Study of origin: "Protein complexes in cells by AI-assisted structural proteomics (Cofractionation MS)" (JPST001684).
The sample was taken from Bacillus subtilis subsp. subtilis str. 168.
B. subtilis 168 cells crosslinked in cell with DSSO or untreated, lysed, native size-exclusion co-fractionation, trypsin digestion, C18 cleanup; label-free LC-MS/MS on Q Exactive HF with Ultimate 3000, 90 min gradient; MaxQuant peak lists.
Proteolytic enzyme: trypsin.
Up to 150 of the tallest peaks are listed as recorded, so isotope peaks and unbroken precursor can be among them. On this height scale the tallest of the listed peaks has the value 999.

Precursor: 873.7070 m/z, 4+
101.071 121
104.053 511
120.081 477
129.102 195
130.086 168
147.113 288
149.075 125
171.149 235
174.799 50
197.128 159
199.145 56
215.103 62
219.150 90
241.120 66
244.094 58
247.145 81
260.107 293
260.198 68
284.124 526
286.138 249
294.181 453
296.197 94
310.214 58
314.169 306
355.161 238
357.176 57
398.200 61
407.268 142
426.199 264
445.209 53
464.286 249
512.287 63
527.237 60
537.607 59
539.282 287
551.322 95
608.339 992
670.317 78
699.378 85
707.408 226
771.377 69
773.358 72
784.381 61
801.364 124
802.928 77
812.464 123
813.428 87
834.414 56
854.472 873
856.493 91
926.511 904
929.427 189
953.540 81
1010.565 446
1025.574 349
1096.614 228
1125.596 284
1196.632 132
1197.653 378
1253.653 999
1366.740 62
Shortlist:
  LPVVNFAAGGVATPADAALMMQLGADGVFVGSGIFK 99%
Modifications: none
Elemental formula: C159H251N39O45S2
Share of listed intensity explained: 84%
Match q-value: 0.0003
Source protein: Pyridoxal 5'-phosphate synthase subunit PdxS (pdxS, P37527)
Fragment annotation: y(1)+ at 147.113, y(2)+ at 294.181, y(3)+ at 407.268, y(4)+ at 464.286, y(5)+ at 551.322, y(6)+ at 608.339, y(7)+ at 707.408, y(8)+ at 854.472, y(9)+ at 953.540, y(10)+ at 1010.565, y(11)+ at 1125.596, y(12)+ at 1196.632, y(13)+ at 1253.653, y(14)+ at 1366.740, y(16)++ at 813.428, b(3)+ at 310.214, b(8)+ at 812.464, b(10)+ at 926.511, b(11)+ at 1025.574, b(12)+ at 1096.614, b(13)+ at 1197.653, y(1)-H2O+ at 129.102, y(1)-NH3+ at 130.086, internal VV-CO at 171.149, internal PV at 197.128, internal VV at 199.145, internal VF-CO at 219.150, internal GAD at 244.094, internal VF at 247.145, internal MQ at 260.107, internal PAD at 284.124, internal PVV at 296.197, internal PADA at 355.161, internal LGAD at 357.176, internal PADAA at 426.199, internal PADAAL at 539.282, immonium Q at 101.071, immonium M at 104.053, immonium F at 120.081